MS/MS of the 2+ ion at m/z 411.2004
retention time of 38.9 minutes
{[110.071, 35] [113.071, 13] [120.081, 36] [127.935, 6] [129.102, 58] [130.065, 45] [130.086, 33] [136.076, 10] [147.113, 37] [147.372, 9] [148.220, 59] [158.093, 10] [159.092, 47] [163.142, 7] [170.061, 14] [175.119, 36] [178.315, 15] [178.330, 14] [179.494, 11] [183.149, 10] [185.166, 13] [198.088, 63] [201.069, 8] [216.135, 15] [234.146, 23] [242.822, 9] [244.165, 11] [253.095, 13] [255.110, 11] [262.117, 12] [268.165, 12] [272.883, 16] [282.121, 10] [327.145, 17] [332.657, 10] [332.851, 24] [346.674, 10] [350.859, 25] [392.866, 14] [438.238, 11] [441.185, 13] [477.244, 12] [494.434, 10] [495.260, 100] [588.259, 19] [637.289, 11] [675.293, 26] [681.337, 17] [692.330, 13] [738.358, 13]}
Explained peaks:
y1: 147.113
y2: 234.146
y4: 438.238
y5: 495.260
y6: 681.337
y7: 738.358
b3: 327.145
b5: 441.185
b6: 588.259
b7: 675.293
y1-H2O: 129.102
y1-NH3: 130.086
y2-H2O: 216.135
y5-H2O: 477.244
y6-NH3++: 332.657
a2: 113.071
int. GGF: 262.117
Imm-F: 120.081
Imm-W: 159.092
Best hit: T(-18.01)GWGGFSK (confidence 90%)
Mods: dehydration on T1
Theoretical neutral mass: 820.3868 Da
Precursor mass error: -0.7 ppm
Measured neutral mass: 820.386 Da

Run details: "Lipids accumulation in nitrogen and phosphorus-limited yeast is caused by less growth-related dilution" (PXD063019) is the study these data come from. The study's record names Yarrowia lipolytica and Rhodotorula toruloides. Sample details: strain: IFO0880; material: cells; method: label-free data-dependent acquisition, Orbitrap Fusion Lumos. Enzyme used for proteolysis: trypsin. Fragmentation technique: HCD.